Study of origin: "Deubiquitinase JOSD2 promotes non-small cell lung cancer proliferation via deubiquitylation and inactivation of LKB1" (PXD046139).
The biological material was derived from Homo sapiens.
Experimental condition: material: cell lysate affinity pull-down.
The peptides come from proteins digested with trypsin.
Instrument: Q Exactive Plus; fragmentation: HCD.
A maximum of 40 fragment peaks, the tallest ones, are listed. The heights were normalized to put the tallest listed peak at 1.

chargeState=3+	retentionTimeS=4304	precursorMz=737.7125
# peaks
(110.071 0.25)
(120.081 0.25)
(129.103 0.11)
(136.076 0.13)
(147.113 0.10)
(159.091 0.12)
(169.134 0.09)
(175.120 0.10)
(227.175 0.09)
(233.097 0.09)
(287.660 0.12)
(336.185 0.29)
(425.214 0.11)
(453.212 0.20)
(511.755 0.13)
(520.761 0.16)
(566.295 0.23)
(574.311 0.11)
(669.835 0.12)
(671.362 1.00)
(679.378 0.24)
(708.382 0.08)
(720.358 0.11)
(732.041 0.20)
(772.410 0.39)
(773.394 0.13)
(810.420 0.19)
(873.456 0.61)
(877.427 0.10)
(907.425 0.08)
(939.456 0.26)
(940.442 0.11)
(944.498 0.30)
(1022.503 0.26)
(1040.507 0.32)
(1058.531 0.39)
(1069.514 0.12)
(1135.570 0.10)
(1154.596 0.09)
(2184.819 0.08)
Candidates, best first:
  N(+0.98)SLHLLMETLNATTPHYVR (98%)
Modifications: deamidation on N1 | Elemental formula: C97H155N27O30S | Calculated mass: 2210.1154 Da | Bonds covered: 13 of 18 | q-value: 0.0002 | From protein: Unconventional myosin-Va (MYO5A, Q9Y4I1)
Peak identities: 110.071 -> imm. H, 136.076 -> imm. Y, 175.120 -> y1, 227.175 -> int LL, 287.660 -> y4++, 336.185 -> y5++, 425.214 -> a4, 453.212 -> b4, 511.755 -> b9-H2O++, 520.761 -> b9++, 566.295 -> b5, 574.311 -> y4, 669.835 -> b12++, 671.362 -> y5, 679.378 -> b6, 720.358 -> b13++, 732.041 -> p-NH3+++, 772.410 -> y6, 810.420 -> b7, 873.456 -> y7, 939.456 -> b8, 944.498 -> y8, 1022.503 -> b9-H2O, 1040.507 -> b9, 1058.531 -> y9, 1135.570 -> b10-H2O, 1154.596 -> y10-NH3